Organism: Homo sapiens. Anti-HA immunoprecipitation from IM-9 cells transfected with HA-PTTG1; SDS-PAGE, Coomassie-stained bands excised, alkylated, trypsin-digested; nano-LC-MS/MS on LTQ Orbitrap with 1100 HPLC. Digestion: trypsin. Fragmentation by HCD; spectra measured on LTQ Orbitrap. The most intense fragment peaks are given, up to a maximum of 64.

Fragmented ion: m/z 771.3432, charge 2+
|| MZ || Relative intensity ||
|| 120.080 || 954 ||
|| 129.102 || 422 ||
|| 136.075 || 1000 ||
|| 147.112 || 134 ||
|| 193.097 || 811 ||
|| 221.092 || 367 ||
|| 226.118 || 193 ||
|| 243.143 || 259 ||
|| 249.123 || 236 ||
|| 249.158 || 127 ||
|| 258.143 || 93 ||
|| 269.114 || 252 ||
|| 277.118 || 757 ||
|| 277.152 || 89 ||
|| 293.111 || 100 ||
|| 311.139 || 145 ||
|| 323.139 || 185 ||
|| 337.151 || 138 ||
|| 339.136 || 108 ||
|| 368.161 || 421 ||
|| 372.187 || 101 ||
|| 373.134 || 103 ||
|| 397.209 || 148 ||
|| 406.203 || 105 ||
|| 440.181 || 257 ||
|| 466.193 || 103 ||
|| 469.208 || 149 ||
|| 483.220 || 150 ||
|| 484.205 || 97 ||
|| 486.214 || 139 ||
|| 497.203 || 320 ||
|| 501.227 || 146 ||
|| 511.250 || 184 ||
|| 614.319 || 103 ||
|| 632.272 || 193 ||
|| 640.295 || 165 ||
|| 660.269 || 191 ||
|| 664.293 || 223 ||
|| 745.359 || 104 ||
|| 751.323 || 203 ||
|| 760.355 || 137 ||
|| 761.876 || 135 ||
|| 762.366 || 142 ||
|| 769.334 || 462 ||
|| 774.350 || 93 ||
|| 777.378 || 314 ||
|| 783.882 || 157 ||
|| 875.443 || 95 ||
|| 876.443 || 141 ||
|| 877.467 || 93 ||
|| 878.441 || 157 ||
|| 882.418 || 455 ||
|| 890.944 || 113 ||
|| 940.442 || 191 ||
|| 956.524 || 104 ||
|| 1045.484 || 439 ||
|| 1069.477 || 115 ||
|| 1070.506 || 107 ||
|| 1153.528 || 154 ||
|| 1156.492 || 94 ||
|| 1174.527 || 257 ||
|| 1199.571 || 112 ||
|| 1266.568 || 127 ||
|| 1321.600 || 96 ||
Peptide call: GYFEYIEENKYS 99%
Mods: none | Molecular formula: C72H96N14O24 | Monoisotopic mass: 1540.6722 Da | Precursor error: -0.2 ppm | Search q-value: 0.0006 | Protein match: Heterogeneous nuclear ribonucleoprotein U (HNRNPU, Q00839) | Residues: 256-267 | Measured neutral mass: 1540.672 Da | Specificity: one end was not made by the enzyme | Residues whose order the peaks leave open: G1-Y2, Y11-S12
Annotated peaks: 136.075 immonium Y, 120.080 immonium F, 193.097 a2, 277.118 internal-FE, 769.334 y6, 882.418 y7, 1045.484 y8, 368.161 b3, 221.092 b2, 497.203 b4, 243.143 internal-NK, 440.181 internal-YFE, 1174.527 y9, 269.114 y2, 249.123 internal-FE-CO, 751.323 y6-H2O, 632.272 a5, 660.269 b5, 511.250 y4, 640.295 y5, 469.208 a4, 397.209 y3, 501.227 internal-EENK, 311.139 internal-YF, 249.158 internal-YI-CO, 373.134 internal-EEN, 372.187 internal-ENK, 293.111 internal-EY, 1321.600 y10, 277.152 internal-YI